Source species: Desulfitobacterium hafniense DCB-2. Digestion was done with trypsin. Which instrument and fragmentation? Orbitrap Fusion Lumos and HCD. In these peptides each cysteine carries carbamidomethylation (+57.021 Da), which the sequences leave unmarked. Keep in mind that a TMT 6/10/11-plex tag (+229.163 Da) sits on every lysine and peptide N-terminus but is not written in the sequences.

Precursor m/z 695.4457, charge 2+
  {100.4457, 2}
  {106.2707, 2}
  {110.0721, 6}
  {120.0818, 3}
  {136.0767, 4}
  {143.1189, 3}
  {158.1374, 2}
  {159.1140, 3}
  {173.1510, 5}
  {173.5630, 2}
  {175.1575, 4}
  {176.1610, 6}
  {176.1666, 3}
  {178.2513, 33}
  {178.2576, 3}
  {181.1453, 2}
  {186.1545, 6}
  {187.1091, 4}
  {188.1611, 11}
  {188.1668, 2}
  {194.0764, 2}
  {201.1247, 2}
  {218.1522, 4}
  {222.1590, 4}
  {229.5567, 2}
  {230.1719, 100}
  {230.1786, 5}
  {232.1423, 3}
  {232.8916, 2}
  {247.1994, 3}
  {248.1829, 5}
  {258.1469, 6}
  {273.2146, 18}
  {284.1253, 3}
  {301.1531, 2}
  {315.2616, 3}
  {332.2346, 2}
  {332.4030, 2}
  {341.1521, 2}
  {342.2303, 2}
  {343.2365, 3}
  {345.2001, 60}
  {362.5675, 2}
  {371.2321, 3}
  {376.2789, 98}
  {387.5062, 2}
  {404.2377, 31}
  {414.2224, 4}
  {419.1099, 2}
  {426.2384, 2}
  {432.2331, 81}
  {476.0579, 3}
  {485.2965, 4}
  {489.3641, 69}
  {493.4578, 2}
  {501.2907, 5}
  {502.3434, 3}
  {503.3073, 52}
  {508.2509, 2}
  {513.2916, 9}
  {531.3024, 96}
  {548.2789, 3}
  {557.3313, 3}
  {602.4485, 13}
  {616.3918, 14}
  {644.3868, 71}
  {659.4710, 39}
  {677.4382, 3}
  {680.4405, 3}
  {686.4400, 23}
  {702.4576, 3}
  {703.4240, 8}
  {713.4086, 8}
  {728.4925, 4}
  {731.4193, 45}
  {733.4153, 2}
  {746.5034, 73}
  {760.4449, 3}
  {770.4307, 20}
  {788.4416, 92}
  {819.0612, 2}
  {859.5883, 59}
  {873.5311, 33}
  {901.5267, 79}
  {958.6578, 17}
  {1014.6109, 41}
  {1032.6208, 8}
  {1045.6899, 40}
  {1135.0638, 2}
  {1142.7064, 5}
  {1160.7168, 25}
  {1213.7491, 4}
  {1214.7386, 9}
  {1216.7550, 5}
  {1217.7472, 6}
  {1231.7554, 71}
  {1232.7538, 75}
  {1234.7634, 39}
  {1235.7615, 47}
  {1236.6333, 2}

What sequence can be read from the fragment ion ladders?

The uncharged mass of the precursor at m/z 695.4457 (2+) is 1388.877 Da.

Series: y; read from: C-terminus; start: water plus a proton (19.018):
y1 376.2789: +357.2611 = K(+229.16)
y2 489.3641: +113.0852 = L/I
y3 602.4485: +113.0844 = L/I
y4 659.4710: +57.0225 = G
y5 746.5034: +87.0324 = S
y6 859.5883: +113.0849 = L/I
y7 958.6578: +99.0695 = V
y8 1045.6899: +87.0321 = S
Gap between the last y ion and the whole peptide (MH+): 344.19 = D with the terminal +229.16

b series (read from the N-terminus; start 1.007, a proton):
b1 345.2001: +344.1928 = D with the terminal +229.16
b2 432.2331: +87.0330 = S
b3 531.3024: +99.0693 = V
b4 644.3868: +113.0844 = L/I
b5 731.4193: +87.0325 = S
b6 788.4416: +57.0223 = G
b7 901.5267: +113.0851 = L/I
b8 1014.6109: +113.0842 = L/I
Delta (MH+ - H2O - last b): 357.26 = K(+229.16)

The peptide assignment is DSVLSGIIK, for which the calculated mass is 1388.864 Da. The mass differences alone cannot distinguish L from I.

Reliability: almost certain
Identified fragments: internal SV-CO 159.1140; internal SV 187.1091; internal LS 201.1247; whole tag 230.1719; internal LSG 258.1469; b1 345.2001; internal LSGI 371.2321; y1 376.2789; a2 404.2377; b2-H2O 414.2224; b2 432.2331; y2 489.3641; a3 503.3073; b3-H2O 513.2916; b3 531.3024; y3 602.4485; a4 616.3918; b4 644.3868; y4 659.4710; parent-H2O++ 686.4400; a5 703.4240; b5-H2O 713.4086; y5-H2O 728.4925; b5 731.4193; y5 746.5034; a6 760.4449; b6-H2O 770.4307; b6 788.4416; y6 859.5883; a7 873.5311; b7 901.5267; y7 958.6578; b8 1014.6109; y8 1045.6899